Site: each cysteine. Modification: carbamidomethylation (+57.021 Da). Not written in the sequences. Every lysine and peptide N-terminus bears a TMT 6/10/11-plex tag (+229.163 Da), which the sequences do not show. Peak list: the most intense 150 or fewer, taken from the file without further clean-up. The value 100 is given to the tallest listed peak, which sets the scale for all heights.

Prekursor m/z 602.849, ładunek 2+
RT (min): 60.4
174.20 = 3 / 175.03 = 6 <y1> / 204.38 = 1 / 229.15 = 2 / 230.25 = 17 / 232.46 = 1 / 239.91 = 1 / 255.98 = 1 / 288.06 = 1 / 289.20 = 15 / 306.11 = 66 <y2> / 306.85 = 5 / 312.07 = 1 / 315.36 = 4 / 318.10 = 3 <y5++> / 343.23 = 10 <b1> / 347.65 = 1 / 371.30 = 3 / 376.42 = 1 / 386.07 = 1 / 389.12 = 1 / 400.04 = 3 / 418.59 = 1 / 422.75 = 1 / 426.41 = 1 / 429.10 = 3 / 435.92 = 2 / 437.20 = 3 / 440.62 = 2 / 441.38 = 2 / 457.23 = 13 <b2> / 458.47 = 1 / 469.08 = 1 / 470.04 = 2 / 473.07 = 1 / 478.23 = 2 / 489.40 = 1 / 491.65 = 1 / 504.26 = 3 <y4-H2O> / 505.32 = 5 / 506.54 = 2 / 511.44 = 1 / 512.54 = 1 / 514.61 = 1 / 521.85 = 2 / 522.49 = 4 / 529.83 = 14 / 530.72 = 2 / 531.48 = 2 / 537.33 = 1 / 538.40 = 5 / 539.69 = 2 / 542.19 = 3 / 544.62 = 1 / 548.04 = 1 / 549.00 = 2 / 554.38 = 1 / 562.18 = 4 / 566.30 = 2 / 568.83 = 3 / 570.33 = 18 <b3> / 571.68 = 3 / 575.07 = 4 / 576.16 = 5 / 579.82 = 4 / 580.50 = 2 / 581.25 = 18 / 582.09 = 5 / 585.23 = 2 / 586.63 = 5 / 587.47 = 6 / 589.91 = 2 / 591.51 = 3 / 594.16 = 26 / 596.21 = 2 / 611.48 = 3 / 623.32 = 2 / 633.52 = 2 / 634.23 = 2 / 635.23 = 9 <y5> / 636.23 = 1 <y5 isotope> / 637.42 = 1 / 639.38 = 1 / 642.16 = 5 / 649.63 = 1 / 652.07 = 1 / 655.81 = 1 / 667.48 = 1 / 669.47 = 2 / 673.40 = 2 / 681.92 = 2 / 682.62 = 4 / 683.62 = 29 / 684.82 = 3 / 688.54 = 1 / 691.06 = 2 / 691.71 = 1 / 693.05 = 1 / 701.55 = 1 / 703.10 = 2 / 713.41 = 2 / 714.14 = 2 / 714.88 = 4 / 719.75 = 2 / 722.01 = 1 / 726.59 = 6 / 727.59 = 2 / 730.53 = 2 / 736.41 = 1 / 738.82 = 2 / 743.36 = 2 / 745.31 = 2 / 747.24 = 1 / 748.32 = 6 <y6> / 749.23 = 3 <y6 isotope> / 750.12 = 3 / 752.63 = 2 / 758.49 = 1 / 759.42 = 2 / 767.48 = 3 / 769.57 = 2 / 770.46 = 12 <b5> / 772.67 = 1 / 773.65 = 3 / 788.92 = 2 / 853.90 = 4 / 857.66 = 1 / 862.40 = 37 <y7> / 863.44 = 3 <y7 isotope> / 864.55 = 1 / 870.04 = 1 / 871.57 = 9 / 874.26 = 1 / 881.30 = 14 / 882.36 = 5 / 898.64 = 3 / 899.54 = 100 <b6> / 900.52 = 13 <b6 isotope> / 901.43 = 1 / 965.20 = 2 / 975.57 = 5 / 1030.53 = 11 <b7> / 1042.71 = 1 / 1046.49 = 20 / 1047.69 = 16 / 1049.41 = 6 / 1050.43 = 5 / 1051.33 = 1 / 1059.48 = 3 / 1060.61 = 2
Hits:
* INILSEMR (confidence 99%)
Elemental formula: C49[13C]4H94N13[15N]O15S
Bond coverage: 6 of 7
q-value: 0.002
Organism: Mus musculus
Order not fixed by the main ion series: L4-S5

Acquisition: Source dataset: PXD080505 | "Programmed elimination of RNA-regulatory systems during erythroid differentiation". The study's record names Homo sapiens and Mus musculus. The sample: material: sorted blood reticulocytes; method: TMT multiplexed, SPS-MS3 with FAIMS; fraction: BPRP fraction 02. Enzymatic digestion was performed using trypsin. Fragmentation used: CID. MS2 resolution: low (0.5 m/z tolerance).